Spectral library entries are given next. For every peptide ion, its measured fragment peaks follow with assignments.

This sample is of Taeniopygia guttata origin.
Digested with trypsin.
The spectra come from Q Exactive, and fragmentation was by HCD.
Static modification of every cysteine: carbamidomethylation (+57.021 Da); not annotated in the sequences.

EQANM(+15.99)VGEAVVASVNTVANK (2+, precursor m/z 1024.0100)
x:147.112 | y:14 | annotation:y_1; x:171.112 | y:10 | annotation:int AV; x:175.119 | y:27; x:216.099 | y:8 | annotation:int NT; x:227.175 | y:8; x:240.098 | y:36 | annotation:b_2-H2O; x:261.156 | y:28 | annotation:y_2; x:262.085 | y:13 | annotation:int NM(+15.99); x:332.194 | y:47 | annotation:y_3; x:333.123 | y:10 | annotation:int ANM(+15.99)
x:425.176 | y:11 | annotation:b_4-H2O; x:426.160 | y:8 | annotation:b_4-NH3; x:431.260 | y:14 | annotation:y_4; x:443.188 | y:7 | annotation:b_4; x:508.220 | y:7; x:532.309 | y:8 | annotation:y_5; x:543.221 | y:8; x:572.213 | y:85 | annotation:b_5-H2O; x:573.206 | y:11 | annotation:b_5-NH3; x:590.218 | y:11 | annotation:b_5
x:608.266 | y:7; x:646.348 | y:31 | annotation:y_6; x:671.279 | y:13 | annotation:b_6-H2O; x:672.260 | y:9 | annotation:b_6-NH3; x:689.300 | y:9 | annotation:b_6; x:745.415 | y:11 | annotation:y_7; x:832.448 | y:46 | annotation:y_8; x:903.493 | y:56 | annotation:y_9; x:1002.560 | y:65 | annotation:y_10; x:1101.618 | y:38 | annotation:y_11
x:1132.874 | y:9; x:1133.118 | y:11; x:1172.670 | y:43 | annotation:y_12; x:1301.719 | y:9 | annotation:y_13; x:1302.705 | y:10; x:1340.732 | y:9 | annotation:y_14-H2O; x:1358.737 | y:100 | annotation:y_14; x:1457.772 | y:29 | annotation:y_15; x:1566.130 | y:7; x:1654.783 | y:7
Confidence: 99%

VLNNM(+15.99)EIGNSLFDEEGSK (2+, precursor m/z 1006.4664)
x:147.113 | y:27 | annotation:y_1; x:152.070 | y:7; x:155.081 | y:7; x:171.112 | y:7 | annotation:int IG; x:175.119 | y:42; x:185.165 | y:40 | annotation:a_2; x:186.086 | y:7; x:201.122 | y:9 | annotation:int SL; x:204.134 | y:7; x:207.756 | y:9
x:213.161 | y:37 | annotation:b_2; x:214.119 | y:9; x:227.174 | y:8; x:228.134 | y:7 | annotation:int LN; x:229.093 | y:8 | annotation:int NN; x:234.144 | y:9 | annotation:y_2; x:242.150 | y:7; x:262.086 | y:7 | annotation:int NM(+15.99); x:291.166 | y:31 | annotation:y_3; x:327.203 | y:11 | annotation:b_3
x:376.127 | y:8 | annotation:int NNM(+15.99); x:420.209 | y:23 | annotation:y_4; x:499.298 | y:8; x:505.173 | y:21 | annotation:int NNM(+15.99)E; x:549.248 | y:25 | annotation:y_5; x:618.256 | y:9; x:664.280 | y:36 | annotation:y_6; x:717.328 | y:12 | annotation:b_6; x:811.339 | y:28 | annotation:y_7; x:813.380 | y:7 | annotation:b_7-NH3
x:924.420 | y:9 | annotation:y_8; x:1011.456 | y:24 | annotation:y_9; x:1124.545 | y:11; x:1125.502 | y:7 | annotation:y_10; x:1165.488 | y:9 | annotation:y_11-NH3; x:1182.529 | y:100 | annotation:y_11; x:1233.661 | y:10; x:1295.627 | y:38 | annotation:y_12; x:1296.603 | y:25; x:1424.662 | y:12 | annotation:y_13
Confidence: 99%

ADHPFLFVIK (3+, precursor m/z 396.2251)
x:84.045 | y:3; x:84.081 | y:30 | annotation:immonium K-NH3; x:86.097 | y:100 | annotation:immonium L/I; x:86.103 | y:3; x:100.076 | y:6; x:110.072 | y:22 | annotation:immonium H; x:115.086 | y:3; x:120.071 | y:3; x:120.081 | y:95 | annotation:immonium F; x:129.102 | y:28 | annotation:y_1-H2O
x:130.086 | y:26 | annotation:y_1-NH3; x:141.066 | y:4; x:147.113 | y:44 | annotation:y_1; x:159.076 | y:3 | annotation:a_2; x:173.129 | y:3; x:185.164 | y:11 | annotation:int VI-CO; x:187.143 | y:6; x:201.123 | y:3; x:213.158 | y:3 | annotation:int VI; x:217.133 | y:7 | annotation:int PF-CO
x:219.150 | y:13 | annotation:int FV-CO; x:233.165 | y:3 | annotation:int FL-CO; x:235.118 | y:7 | annotation:int HP; x:242.185 | y:3 | annotation:y_2-H2O; x:245.127 | y:3 | annotation:int PF; x:247.145 | y:13 | annotation:int FV; x:253.093 | y:16 | annotation:int DH; x:260.197 | y:30 | annotation:y_2; x:261.160 | y:5 | annotation:int FL; x:306.118 | y:7 | annotation:b_3-H2O
x:319.197 | y:3; x:324.130 | y:24 | annotation:b_3; x:359.265 | y:12 | annotation:y_3; x:421.183 | y:3 | annotation:b_4; x:432.281 | y:3; x:506.337 | y:13 | annotation:y_4; x:540.253 | y:8 | annotation:a_5; x:550.241 | y:3 | annotation:b_5-H2O; x:568.251 | y:19 | annotation:b_5; x:681.329 | y:8 | annotation:b_6
Confidence: 99%

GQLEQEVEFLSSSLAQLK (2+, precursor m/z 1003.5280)
x:147.113 | y:23 | annotation:y_1; x:169.061 | y:26 | annotation:b_2-NH3; x:169.134 | y:16; x:175.119 | y:46; x:186.087 | y:100 | annotation:b_2; x:197.129 | y:18; x:199.180 | y:21; x:200.139 | y:18; x:201.123 | y:24 | annotation:int LS; x:215.140 | y:18 | annotation:int LE-CO
x:227.175 | y:19; x:228.135 | y:21; x:229.118 | y:21 | annotation:int EV; x:240.098 | y:16 | annotation:int EQ-H2O; x:242.152 | y:23 | annotation:int QL; x:243.134 | y:22 | annotation:int LE; x:258.111 | y:24 | annotation:int EQ; x:260.197 | y:23 | annotation:y_2; x:299.172 | y:42 | annotation:b_3; x:371.193 | y:19 | annotation:int QLE
x:428.213 | y:20 | annotation:b_4; x:459.292 | y:40 | annotation:y_4; x:534.247 | y:19; x:562.238 | y:16; x:619.262 | y:20; x:659.405 | y:16 | annotation:y_6; x:746.450 | y:26; x:833.473 | y:69 | annotation:y_8; x:946.561 | y:41 | annotation:y_9; x:947.549 | y:17
x:994.000 | y:17; x:1093.627 | y:55 | annotation:y_10; x:1205.690 | y:29; x:1222.666 | y:69 | annotation:y_11; x:1321.743 | y:41 | annotation:y_12; x:1368.733 | y:17; x:1425.779 | y:33; x:1450.771 | y:37 | annotation:y_13; x:1578.834 | y:19 | annotation:y_14; x:1579.818 | y:20
Confidence: 99%

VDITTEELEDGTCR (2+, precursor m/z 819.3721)
x:120.081 | y:75; x:128.082 | y:48; x:129.065 | y:23; x:129.103 | y:83; x:130.087 | y:24; x:143.082 | y:29; x:147.113 | y:87; x:171.076 | y:24; x:175.120 | y:100 | annotation:y_1; x:188.104 | y:18
x:195.077 | y:21; x:198.088 | y:26; x:201.124 | y:58; x:212.103 | y:77; x:214.119 | y:24; x:215.103 | y:23 | annotation:b_2; x:215.140 | y:18; x:216.098 | y:72; x:228.098 | y:24; x:237.123 | y:19
x:244.092 | y:19; x:262.140 | y:49; x:281.124 | y:73; x:282.109 | y:19; x:376.199 | y:27; x:394.208 | y:49; x:493.219 | y:50 | annotation:y_4; x:608.244 | y:20 | annotation:y_5; x:737.287 | y:20 | annotation:y_6; x:801.429 | y:23
x:850.369 | y:24 | annotation:y_7; x:979.410 | y:20 | annotation:y_8; x:995.511 | y:64; x:1011.515 | y:50; x:1096.563 | y:42; x:1108.435 | y:18; x:1109.486 | y:18; x:1209.525 | y:23 | annotation:y_10; x:1225.643 | y:51; x:1310.561 | y:23 | annotation:y_11
Confidence: 99%

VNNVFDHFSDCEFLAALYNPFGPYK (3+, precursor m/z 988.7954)
x:214.118 | y:21 | annotation:b_2; x:229.094 | y:10 | annotation:int NN; x:233.166 | y:8 | annotation:int FL-CO; x:242.150 | y:10; x:256.165 | y:12 | annotation:int LAA; x:261.159 | y:8 | annotation:int FL; x:278.113 | y:8 | annotation:int YN; x:290.081 | y:7 | annotation:int CE; x:313.186 | y:8; x:327.203 | y:7
x:328.161 | y:24 | annotation:b_3; x:355.234 | y:5; x:407.229 | y:27 | annotation:y_3; x:426.270 | y:9; x:427.223 | y:8; x:437.147 | y:7 | annotation:int CEF; x:464.250 | y:47 | annotation:y_4; x:611.319 | y:10 | annotation:y_5; x:690.357 | y:6; x:708.371 | y:99 | annotation:y_6
x:732.796 | y:13 | annotation:b_12++; x:756.794 | y:6; x:792.329 | y:6; x:805.391 | y:9 | annotation:y_7-NH3; x:806.325 | y:12 | annotation:b_13++; x:822.414 | y:50 | annotation:y_7; x:973.445 | y:8 | annotation:b_8; x:985.477 | y:100 | annotation:y_8; x:1038.362 | y:16; x:1060.497 | y:6
x:1098.562 | y:54 | annotation:y_9; x:1169.599 | y:65 | annotation:y_10; x:1175.515 | y:12 | annotation:b_10; x:1185.405 | y:8; x:1240.635 | y:60 | annotation:y_11; x:1335.545 | y:6 | annotation:b_11; x:1353.726 | y:14 | annotation:y_12; x:1365.520 | y:7; x:1464.582 | y:34 | annotation:b_12; x:1611.652 | y:22 | annotation:b_13
Confidence: 99%